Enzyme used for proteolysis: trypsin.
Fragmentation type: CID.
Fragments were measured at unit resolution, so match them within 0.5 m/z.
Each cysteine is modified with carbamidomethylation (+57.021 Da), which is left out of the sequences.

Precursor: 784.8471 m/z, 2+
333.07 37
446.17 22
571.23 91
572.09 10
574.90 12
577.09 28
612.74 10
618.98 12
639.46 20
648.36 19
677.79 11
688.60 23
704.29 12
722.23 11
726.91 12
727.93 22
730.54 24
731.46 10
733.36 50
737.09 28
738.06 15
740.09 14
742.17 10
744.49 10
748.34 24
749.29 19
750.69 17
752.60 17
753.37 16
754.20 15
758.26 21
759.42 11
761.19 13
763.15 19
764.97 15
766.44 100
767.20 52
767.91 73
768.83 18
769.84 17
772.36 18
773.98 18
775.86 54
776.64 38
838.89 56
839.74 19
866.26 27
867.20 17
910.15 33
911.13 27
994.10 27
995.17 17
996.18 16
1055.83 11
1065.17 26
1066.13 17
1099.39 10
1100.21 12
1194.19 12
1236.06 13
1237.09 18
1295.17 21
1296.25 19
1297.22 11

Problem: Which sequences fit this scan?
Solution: LCTEAQECMLTGR (almost certain, 99%)

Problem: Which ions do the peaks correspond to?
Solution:
* 775.86 = parent-H2O++
* 333.07 = y3
* 737.09 = y6
* 577.09 = y5
* 994.10 = y8
* 866.26 = y7
* 1065.17 = y9
* 446.17 = y4
* 1295.17 = y11
* 1296.25 = y11 isotope
* 648.36 = y11++
* 995.17 = y8 isotope
* 1066.13 = y9 isotope
* 867.20 = y7 isotope
* 738.06 = y6 isotope
* 1194.19 = y10
* 574.90 = b5

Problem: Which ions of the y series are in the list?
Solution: y3, y4, y5, y6, y7, y8, y9, y10 and y11.